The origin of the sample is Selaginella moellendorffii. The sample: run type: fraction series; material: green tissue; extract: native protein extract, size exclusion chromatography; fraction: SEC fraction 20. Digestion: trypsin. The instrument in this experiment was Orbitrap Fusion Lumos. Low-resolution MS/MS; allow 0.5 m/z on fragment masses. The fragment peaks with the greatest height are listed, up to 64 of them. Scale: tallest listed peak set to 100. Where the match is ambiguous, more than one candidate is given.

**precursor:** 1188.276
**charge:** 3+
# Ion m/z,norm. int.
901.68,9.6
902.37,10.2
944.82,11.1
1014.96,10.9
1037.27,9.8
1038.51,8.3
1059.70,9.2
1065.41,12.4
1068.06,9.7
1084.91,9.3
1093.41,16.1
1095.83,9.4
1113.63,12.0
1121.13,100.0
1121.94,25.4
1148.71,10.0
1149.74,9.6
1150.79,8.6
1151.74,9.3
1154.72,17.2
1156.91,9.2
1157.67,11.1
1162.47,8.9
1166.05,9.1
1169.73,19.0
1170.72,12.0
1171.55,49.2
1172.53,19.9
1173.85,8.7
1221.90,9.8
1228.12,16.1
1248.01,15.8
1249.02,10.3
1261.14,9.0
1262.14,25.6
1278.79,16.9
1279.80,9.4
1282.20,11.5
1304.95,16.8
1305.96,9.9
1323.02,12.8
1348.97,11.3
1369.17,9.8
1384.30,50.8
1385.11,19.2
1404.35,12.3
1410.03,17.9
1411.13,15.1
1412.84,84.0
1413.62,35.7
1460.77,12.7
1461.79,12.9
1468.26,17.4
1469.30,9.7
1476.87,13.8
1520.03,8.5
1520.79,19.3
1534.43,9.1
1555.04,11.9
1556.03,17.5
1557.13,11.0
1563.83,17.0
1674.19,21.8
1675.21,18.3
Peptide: not identified
Observed mass: 3561.806 Da